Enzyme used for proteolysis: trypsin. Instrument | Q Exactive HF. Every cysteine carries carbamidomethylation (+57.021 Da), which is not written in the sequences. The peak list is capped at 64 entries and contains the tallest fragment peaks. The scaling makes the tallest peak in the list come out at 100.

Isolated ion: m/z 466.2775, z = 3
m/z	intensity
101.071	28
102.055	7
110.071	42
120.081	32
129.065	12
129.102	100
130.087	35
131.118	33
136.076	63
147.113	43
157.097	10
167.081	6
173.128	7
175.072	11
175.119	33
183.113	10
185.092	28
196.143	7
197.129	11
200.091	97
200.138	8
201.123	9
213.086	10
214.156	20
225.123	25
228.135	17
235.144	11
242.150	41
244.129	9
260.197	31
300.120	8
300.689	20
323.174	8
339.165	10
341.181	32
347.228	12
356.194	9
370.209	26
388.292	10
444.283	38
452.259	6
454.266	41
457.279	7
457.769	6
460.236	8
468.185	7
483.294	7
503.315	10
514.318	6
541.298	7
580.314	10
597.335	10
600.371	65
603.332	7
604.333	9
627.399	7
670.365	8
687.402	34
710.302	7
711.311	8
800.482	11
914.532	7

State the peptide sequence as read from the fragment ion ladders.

The precursor at m/z 466.2775, charge 3+, has a neutral mass of 1395.811 Da.

Take water plus a proton (19.018) as the start and read the y series from the C-terminus:
y1 147.113: +128.095 = K
y2 260.197: +113.084 = L/I
y3 388.292: +128.095 = K
y4 503.315: +115.023 = D
y5 600.371: +97.056 = P
y6 687.402: +87.031 = S
y7 800.482: +113.080 = L/I
y8 914.532: +114.050 = N
Between the last y ion and the whole peptide (MH+): 482.29 = unidentified residues

From a start of one proton (1.007), the b ions read from the N-terminal end:
b2 242.150: +241.143 = a gap that could be L/I + Q
b3 370.209: +128.059 = Q
b4 483.294: +113.085 = L/I
b5 597.335: +114.041 = N

That gives <gap 241.143>QLNLSPDKLK; these steps do not settle the rest. L = Leu or Ile.

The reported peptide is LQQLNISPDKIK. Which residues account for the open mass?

241.143 = LQ (calculated 241.143)
The whole peptide comes to 1395.809 Da, against 1395.811 measured.

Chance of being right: 99%
Marked peaks:
Q immonium: 101.07
y1-H2O: 129.10
y1-NH3: 130.09
y1: 147.11
a2: 214.16
b2-NH3: 225.12
b2: 242.15
y2: 260.20
internal-SPD: 300.12
y5(2+): 300.69
internal-PDK: 341.18
internal-QLN: 356.19
b3: 370.21
y3: 388.29
internal-PDKI: 454.27
y8(2+): 457.77
b4: 483.29
y4: 503.32
b5-NH3: 580.31
b5: 597.34
y5: 600.37
y6: 687.40
y7: 800.48
y8: 914.53